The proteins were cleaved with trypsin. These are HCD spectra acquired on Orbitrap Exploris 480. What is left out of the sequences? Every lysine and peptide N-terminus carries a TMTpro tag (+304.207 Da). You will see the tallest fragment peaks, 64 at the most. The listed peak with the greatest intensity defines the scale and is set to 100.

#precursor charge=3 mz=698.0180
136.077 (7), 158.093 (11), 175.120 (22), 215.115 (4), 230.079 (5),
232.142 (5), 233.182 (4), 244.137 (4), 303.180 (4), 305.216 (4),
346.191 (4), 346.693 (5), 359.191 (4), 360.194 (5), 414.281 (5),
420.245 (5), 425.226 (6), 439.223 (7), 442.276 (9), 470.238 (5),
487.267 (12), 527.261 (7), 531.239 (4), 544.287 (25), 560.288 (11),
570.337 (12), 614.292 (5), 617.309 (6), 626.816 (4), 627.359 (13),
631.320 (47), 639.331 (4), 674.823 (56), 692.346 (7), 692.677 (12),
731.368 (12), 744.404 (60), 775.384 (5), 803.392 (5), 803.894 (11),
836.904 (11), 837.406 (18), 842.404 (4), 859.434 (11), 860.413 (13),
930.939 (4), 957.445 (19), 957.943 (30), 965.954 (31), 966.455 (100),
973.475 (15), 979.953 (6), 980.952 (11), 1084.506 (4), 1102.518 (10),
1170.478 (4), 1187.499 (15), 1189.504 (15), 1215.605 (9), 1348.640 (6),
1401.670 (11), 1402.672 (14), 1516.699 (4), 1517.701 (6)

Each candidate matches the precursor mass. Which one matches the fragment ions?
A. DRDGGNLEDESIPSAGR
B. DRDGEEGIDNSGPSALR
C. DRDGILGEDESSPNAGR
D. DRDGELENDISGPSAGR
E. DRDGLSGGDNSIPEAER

D

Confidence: very high
Explained peaks:
175.12 y1
232.14 y2
303.18 y3
487.27 y5
244.14 y5++
544.29 y6
631.32 y7
744.40 y8
859.43 y9
973.48 y10
1102.52 y11
1215.61 y12
1401.67 y14
1516.70 y15
836.90 y16++
420.25 b1
346.19 b3++
439.22 b5++
560.29 b7++
617.31 b8++
1348.64 b9
674.82 b9++
731.37 b10++
803.39 b12++
158.09 y1-NH3
215.12 y2-NH3
470.24 y5-NH3
527.26 y6-NH3
614.29 y7-NH3
842.40 y9-NH3
1084.51 y11-H2O
860.41 b5-NH3
692.35 p-NH3+++
230.08 ND internal
305.22 intact tag
692.68 p-NH3+++ isotope
837.41 y16++ isotope
1402.67 y14 isotope
1517.70 y15 isotope